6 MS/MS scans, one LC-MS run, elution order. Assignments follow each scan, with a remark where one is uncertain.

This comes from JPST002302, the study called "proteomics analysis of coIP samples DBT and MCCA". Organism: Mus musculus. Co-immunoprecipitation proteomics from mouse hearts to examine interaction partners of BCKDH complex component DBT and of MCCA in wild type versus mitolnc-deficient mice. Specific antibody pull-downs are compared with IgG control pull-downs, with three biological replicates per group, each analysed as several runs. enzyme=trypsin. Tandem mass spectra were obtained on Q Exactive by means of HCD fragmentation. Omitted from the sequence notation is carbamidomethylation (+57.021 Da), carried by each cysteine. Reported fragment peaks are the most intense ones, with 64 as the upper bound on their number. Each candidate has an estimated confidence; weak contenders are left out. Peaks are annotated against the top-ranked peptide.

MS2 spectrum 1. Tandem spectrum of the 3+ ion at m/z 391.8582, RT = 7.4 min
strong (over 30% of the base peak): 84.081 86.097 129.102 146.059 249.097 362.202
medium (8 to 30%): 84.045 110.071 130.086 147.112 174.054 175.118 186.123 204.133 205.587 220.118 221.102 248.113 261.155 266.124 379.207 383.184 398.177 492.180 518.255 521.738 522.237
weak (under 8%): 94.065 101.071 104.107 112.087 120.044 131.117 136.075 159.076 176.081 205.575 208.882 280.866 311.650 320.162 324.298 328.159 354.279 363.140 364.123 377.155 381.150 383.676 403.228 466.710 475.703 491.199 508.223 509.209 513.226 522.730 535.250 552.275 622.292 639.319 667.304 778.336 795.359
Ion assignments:
| m/z | ion |
|---|---|
| 147.112 | y1 +K |
| 204.133 | y2 +G |
| 261.155 | y3 +G |
| 552.275 | y6 +SGF |
| 639.319 | y7 +S |
| 320.162 | y7++ |
| 535.250 | b4 |
| 622.292 | b5 +S |
| 311.650 | b5++ |
| 383.676 | b7++ +SG |
| 129.102 | y1-H2O |
| 130.086 | y1-NH3 |
| 186.123 | y2-H2O |
| 101.071 | a1 |
| 84.045 | immonium Q-NH3 |
| 84.081 | immonium K-NH3 |
| 136.075 | immonium Y |
Peptide: QKDYSSGFGGK
Reliability: fairly confident
Modified residues: none
Precursor mass error: +5.6 ppm

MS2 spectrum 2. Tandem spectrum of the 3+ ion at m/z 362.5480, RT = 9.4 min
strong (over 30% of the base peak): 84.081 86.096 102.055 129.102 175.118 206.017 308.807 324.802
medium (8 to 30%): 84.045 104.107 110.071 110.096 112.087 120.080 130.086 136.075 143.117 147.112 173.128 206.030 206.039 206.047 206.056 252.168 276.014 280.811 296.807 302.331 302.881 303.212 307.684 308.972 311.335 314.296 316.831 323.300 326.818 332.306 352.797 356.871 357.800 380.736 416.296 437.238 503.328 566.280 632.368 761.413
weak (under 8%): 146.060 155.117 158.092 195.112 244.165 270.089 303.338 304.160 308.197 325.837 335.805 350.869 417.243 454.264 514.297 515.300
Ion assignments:
| m/z | ion |
|---|---|
| 175.118 | y1 +R |
| 303.212 | y2 +K |
| 416.296 | y3 +L |
| 503.328 | y4 +S |
| 252.168 | y4++ |
| 632.368 | y5 +E |
| 761.413 | y6 +E |
| 155.117 | b1 +[Delta:H(2)C(2)]-K |
| 454.264 | b4 +GIE |
| 158.092 | y1-NH3 |
| 307.684 | y5-H2O++ |
| 195.112 | b2-NH3 |
| 308.197 | b3-NH3 |
| 437.238 | b4-NH3 |
| 566.280 | b5-NH3 |
| 356.871 | p-NH3+++ |
| 84.045 | immonium E-H2O |
| 84.081 | immonium K-NH3 |
| 86.096 | immonium L/I |
| 102.055 | immonium E |
| 112.087 | immonium R-NH3 |
Peptide: [Delta:H(2)C(2)]-KGIEESLKR
Reliability: leaning

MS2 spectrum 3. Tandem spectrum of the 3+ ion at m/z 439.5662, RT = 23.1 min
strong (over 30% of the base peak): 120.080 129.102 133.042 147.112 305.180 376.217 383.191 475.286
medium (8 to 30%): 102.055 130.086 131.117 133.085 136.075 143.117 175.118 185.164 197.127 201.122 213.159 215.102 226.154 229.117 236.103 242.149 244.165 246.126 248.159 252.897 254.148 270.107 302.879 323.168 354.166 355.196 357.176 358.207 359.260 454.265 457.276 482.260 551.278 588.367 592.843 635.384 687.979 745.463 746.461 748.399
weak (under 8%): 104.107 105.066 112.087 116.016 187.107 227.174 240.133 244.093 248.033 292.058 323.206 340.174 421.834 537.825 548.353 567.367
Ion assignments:
| m/z | ion |
|---|---|
| 147.112 | y1 +K |
| 248.159 | y2 +T |
| 305.180 | y3 +G |
| 376.217 | y4 +A |
| 475.286 | y5 +V |
| 588.367 | y6 +L |
| 748.399 | y7 +C |
| 197.127 | b2 +[Delta:H(2)C(2)]-LG |
| 254.148 | b3 +G |
| 383.191 | b4 +E |
| 482.260 | b5 +V |
| 129.102 | y1-H2O |
| 130.086 | y1-NH3 |
| 358.207 | y4-H2O |
| 457.276 | y5-H2O |
| 551.278 | b6-H2O |
| 226.154 | a3 |
| 355.196 | a4 |
| 454.265 | a5 |
| 185.164 | internal LV-CO |
| 187.107 | internal VS |
| 201.122 | internal EV-CO |
| 213.159 | internal LV |
| 229.117 | internal EV |
| 244.093 | internal GGE |
| 102.055 | immonium E |
| 133.042 | immonium C(cam) |
Peptide: [Delta:H(2)C(2)]-LGGEVSCLVAGTK
Reliability: fairly confident
Modified residues: an acetaldehyde adduct on the N-terminus
Precursor mass error: -2.9 ppm

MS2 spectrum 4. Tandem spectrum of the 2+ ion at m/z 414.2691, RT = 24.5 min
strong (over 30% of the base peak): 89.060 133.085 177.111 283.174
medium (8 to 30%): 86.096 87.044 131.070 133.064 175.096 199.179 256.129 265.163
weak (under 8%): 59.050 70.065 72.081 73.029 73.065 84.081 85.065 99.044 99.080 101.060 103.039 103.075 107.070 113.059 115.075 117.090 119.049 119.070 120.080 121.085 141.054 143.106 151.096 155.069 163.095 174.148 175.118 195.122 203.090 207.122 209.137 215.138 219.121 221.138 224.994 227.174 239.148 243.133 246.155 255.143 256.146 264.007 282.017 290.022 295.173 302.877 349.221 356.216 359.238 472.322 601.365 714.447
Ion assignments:
| m/z | ion |
|---|---|
| 175.118 | y1 +R |
| 246.155 | y2 +A |
| 359.238 | y3 +L |
| 472.322 | y4 +L |
| 601.365 | y5 +Q[Deamidated] |
| 714.447 | y6 +L |
| 227.174 | b2 +LL |
| 356.216 | b3 +Q[Deamidated] |
| 199.179 | a2 |
| 86.096 | immonium L/I |
Peptide: LLQ[Deamidated]LLAR
Reliability: fairly confident
Modified residues: deamidation on Q3
Precursor mass error: -4.8 ppm

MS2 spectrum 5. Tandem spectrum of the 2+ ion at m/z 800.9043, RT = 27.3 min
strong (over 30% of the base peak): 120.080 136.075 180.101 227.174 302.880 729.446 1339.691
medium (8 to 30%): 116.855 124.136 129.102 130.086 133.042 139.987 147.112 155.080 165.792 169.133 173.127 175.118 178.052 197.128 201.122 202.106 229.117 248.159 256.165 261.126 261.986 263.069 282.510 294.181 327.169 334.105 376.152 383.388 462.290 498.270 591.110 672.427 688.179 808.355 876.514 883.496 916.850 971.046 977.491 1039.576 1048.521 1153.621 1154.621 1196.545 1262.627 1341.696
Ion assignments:
| m/z | ion |
|---|---|
| 147.112 | y1 +K |
| 248.159 | y2 +T |
| 462.290 | y4 +TL |
| 672.427 | y6 +PI |
| 729.446 | y7 +G |
| 876.514 | y8 +F |
| 1039.576 | y9 +Y |
| 1153.621 | y10 +N |
| 1339.691 | y12 +DA |
| 261.126 | b2 +IM[Oxidation] |
| 376.152 | b3 +D |
| 129.102 | y1-H2O |
| 130.086 | y1-NH3 |
| 197.128 | b2-CH4SO |
| 334.105 | internal M[Oxidation]DA |
| 120.080 | immonium F |
| 136.075 | immonium Y |
| 1154.621 | y10 M+1 |
Peptide: IM[Oxidation]DANYFGPITLTK selected as M+1
Reliability: confident
Modified residues: oxidation on M2

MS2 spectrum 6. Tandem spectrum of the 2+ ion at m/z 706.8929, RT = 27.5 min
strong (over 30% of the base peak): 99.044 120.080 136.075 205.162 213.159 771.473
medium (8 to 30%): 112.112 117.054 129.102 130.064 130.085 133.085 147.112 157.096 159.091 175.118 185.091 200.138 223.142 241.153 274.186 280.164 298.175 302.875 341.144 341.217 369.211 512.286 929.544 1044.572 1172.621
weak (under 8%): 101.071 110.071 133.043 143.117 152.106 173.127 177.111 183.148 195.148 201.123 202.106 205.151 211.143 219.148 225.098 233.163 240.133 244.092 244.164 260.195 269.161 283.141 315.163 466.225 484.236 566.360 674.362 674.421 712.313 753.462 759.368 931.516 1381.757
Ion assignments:
| m/z | ion |
|---|---|
| 147.112 | y1 +K |
| 260.195 | y2 +L |
| 674.421 | y6 |
| 771.473 | y7 +P |
| 929.544 | y9 +GT |
| 1044.572 | y10 +D |
| 1172.621 | y12 +GA |
| 241.153 | b2 +[Delta:H(2)C(2)]-LT |
| 298.175 | b3 +G |
| 369.211 | b4 +A |
| 484.236 | b5 +D |
| 129.102 | y1-H2O |
| 130.085 | y1-NH3 |
| 223.142 | b2-H2O |
| 280.164 | b3-H2O |
| 466.225 | b5-H2O |
| 112.112 | a1 |
| 213.159 | a2 |
| 341.217 | a4 |
| 244.092 | internal GAD |
| 512.286 | internal PPGFL |
| 120.080 | immonium F |
Peptide: [Delta:H(2)C(2)]-LTGADGTPPGFLLK
Reliability: fairly confident
Modified residues: an acetaldehyde adduct on the N-terminus
Precursor mass error: +0.1 ppm